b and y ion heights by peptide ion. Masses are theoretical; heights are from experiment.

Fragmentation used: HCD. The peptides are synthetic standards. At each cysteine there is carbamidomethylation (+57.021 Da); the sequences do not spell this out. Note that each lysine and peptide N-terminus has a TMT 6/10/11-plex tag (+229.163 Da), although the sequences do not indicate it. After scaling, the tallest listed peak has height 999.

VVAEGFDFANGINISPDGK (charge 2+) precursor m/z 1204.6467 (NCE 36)
mz:433.297 int:999 <y2>
mz:645.377 int:529 <y4>
mz:732.409 int:509 <y5>
mz:329.239 int:450 <b1>
mz:947.504 int:450 <b7>
mz:428.307 int:400 <b2>
mz:628.387 int:350 <b4>
mz:959.536 int:280 <y7>
mz:499.344 int:260 <b3>
mz:1165.609 int:160 <b9>
mz:376.276 int:130 <y1>
mz:1336.673 int:130 <b11>
mz:1279.652 int:120 <b10>
mz:845.493 int:100 <y6>
mz:1094.572 int:100 <b8>
mz:1129.641 int:100 <y9>
mz:685.408 int:70 <b5>
mz:1461.790 int:70 <y12>
mz:1449.758 int:60 <b12>
mz:1563.800 int:60 <b13>
mz:832.477 int:50 <b6>
mz:1763.917 int:50 <b15>
mz:1243.684 int:40 <y10>

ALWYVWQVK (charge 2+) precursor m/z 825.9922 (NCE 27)
mz:789.482 int:999 <y4>
mz:862.502 int:749 <b5>
mz:376.276 int:639 <y1>
mz:414.291 int:629 <b2>
mz:600.371 int:589 <b3>
mz:888.550 int:480 <y5>
mz:301.207 int:430 <b1>
mz:763.434 int:430 <b4>
mz:1051.614 int:420 <y6>
mz:603.403 int:370 <y3>
mz:1237.693 int:350 <y7>
mz:475.344 int:330 <y2>
mz:1275.709 int:280 <b8>
mz:1048.582 int:190 <b6>
mz:1176.640 int:180 <b7>
mz:1350.777 int:170 <y8>

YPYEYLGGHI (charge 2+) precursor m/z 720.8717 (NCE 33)
mz:1172.583 int:999 <b8>
mz:269.161 int:879 <y2>
mz:393.234 int:649 <b1>
mz:945.456 int:599 <b5>
mz:655.324 int:539 <b9++>
mz:782.392 int:529 <b4>
mz:1058.540 int:430 <b6>
mz:383.204 int:400 <y4>
mz:1115.561 int:370 <b7>
mz:1048.510 int:270 <y9>
mz:326.182 int:230 <y3>
mz:496.288 int:150 <y5>
mz:659.351 int:120 <y6>
mz:653.350 int:90 <b3>
mz:788.394 int:40 <y7>
mz:490.286 int:30 <b2>